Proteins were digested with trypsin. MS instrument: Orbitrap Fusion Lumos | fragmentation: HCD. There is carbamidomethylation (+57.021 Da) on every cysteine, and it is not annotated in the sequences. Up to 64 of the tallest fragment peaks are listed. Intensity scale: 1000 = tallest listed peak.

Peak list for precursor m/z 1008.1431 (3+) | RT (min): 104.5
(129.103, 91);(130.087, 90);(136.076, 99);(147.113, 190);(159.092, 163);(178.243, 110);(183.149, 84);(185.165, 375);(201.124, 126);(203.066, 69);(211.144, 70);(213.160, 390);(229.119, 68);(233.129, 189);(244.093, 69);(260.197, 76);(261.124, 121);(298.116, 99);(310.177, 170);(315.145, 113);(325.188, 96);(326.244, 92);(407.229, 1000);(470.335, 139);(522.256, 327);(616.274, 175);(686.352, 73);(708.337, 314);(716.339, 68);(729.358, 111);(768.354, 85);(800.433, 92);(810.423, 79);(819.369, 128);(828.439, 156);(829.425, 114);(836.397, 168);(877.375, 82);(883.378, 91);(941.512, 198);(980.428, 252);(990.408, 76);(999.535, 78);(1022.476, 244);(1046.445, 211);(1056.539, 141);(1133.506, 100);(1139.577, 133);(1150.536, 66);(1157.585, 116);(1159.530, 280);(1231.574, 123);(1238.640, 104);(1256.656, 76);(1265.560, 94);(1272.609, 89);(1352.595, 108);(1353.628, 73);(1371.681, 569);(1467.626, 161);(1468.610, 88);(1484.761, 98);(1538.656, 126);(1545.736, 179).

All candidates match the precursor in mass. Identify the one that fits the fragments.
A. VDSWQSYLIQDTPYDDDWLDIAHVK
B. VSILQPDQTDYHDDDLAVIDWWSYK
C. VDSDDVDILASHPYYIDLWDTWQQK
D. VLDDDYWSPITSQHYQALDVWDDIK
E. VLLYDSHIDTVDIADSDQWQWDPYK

Answer E: VLLYDSHIDTVDIADSDQWQWDPYK.

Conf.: firm
Fragment assignments:
407.229	y3
1371.681	b12
213.160	b2
185.165	a2
522.256	y4
708.337	y5
1022.476	y7
941.512	b8
147.113	y1
233.129	PY-CO internal
310.177	y2
836.397	y6
159.092	immonium W
1467.626	y11
1056.539	b9
1139.577	b10-H2O
819.369	y6-NH3
201.124	TV internal
1538.656	y12
261.124	PY internal
1157.585	b10
315.145	QW internal
1352.595	y10
1238.640	b11-H2O
1133.506	y8-NH3
136.076	immonium Y
1484.761	b13
1265.560	y9
326.244	b3
129.103	y1-H2O
130.087	y1-NH3
810.423	b7-H2O
1256.656	b11
686.352	b12^2
203.066	DS internal
244.093	DQ internal
229.119	ID internal
1150.536	y8